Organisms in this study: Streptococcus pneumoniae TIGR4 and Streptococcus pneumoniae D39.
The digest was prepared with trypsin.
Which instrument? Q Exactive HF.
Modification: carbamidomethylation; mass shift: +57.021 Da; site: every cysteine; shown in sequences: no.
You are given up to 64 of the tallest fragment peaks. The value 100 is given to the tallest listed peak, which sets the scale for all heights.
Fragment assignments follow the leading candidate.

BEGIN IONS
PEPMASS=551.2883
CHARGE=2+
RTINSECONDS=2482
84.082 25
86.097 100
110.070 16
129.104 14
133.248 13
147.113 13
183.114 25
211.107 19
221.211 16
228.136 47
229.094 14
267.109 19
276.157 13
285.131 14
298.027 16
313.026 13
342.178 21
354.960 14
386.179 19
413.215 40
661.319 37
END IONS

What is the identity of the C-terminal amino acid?
Lysine, symbol K.

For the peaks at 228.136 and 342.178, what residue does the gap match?
The residue mass of asparagine (N) is 114.043, which matches the gap of 114.042.

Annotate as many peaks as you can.
y1 147.113, y2 276.157, y3 413.215, y5 661.319, b2 228.136, b3 342.178, y1-18 129.104, b2-17 211.107, NN internal 229.094, HE internal 267.109, imm. K-17 84.082, imm. L/I 86.097, imm. H 110.070

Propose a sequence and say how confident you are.
LNNVTFHEK [99%]

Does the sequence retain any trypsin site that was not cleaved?
There are none.

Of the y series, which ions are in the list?
y1, y2, y3 and y5.

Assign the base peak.
Peak at m/z 86.097, assigned imm. L/I: the immonium ion of leucine or isoleucine.

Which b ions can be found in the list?
b2 and b3.